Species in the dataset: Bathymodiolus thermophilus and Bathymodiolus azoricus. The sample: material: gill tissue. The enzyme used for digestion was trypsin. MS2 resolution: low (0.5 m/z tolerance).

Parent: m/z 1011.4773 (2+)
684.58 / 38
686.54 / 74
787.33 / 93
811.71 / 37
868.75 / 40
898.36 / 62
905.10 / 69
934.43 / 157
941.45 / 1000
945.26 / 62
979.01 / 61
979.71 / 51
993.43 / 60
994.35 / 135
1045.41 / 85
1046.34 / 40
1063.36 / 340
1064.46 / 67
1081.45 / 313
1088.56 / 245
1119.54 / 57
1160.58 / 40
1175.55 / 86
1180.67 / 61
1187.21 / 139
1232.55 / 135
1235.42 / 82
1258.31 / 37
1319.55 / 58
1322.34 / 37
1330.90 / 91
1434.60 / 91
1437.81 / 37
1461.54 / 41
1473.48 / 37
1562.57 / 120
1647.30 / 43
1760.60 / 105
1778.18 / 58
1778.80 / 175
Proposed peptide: NVFVAGDSGSFPGPEWMPK (very high)
PTMs: none
Formula: C93H132N22O27S
Theoretical neutral mass: 2020.9353 Da
Precursor error: +2.3 ppm
Bond coverage: 11 of 18
Precursor neutral mass: 2020.940 Da
Residues the ladder does not order: N1-V2, F3-V4, A5-G6, P12-G13, P14-E15, W16-M17, P18-K19
Identified fragments: 787.33 = y6, 905.10 = y17^2, 934.43 = b10, 941.45 = y8, 1063.36 = b11-18, 1081.45 = b11, 1088.56 = y9, 1160.58 = b12-18, 1175.55 = y10, 1232.55 = y11, 1235.42 = b13, 1319.55 = y12, 1434.60 = y13, 1461.54 = b15, 1473.48 = y14-18, 1562.57 = y15, 1778.80 = b17